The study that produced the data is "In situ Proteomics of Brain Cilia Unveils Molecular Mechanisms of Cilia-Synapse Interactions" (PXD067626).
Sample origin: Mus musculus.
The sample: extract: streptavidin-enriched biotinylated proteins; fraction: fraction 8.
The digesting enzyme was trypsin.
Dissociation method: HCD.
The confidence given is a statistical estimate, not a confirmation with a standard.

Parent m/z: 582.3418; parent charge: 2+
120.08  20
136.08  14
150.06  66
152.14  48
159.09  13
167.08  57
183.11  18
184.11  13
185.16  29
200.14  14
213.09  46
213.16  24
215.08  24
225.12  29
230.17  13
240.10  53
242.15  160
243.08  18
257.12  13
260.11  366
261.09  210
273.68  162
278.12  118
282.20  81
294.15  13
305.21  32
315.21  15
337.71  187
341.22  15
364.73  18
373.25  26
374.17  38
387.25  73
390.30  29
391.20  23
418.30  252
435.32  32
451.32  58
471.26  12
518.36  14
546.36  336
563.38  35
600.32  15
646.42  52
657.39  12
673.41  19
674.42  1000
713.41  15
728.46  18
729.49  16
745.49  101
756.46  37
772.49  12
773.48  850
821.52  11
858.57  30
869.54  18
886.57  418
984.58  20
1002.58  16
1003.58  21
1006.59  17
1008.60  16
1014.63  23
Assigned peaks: 150.06 [y1], 278.12 [y2], 391.20 [y3], 418.30 [b1], 546.36 [b2], 674.42 [b3], 773.48 [b4], 886.57 [b5], 1014.63 [b6], 260.11 [y2-H2O], 261.09 [y2-NH3], 374.17 [y3-NH3], 657.39 [b3-NH3], 756.46 [b4-NH3], 869.54 [b5-NH3], 390.30 [a1], 518.36 [a2], 646.42 [a3], 745.49 [a4], 858.57 [a5], 185.16 [internal VL-CO], 213.16 [internal VL], 242.15 [internal LQ], 257.12 [internal QQ], 341.22 [internal QVL], 305.21 [cleaved tag]
First choice: [TMTpro]-LQQVLQM
Posterior probability: 99%
Lower-ranked matches: none in contention
Molecular formula: C45[13C]7H91N11[15N]2O14S
Monoisotopic mass: 1162.6705 Da
Backbone bonds with an ion: 6 of 6
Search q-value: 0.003
Organism: Mus musculus
Neutral mass: 1162.669 Da
Order taken from the database: none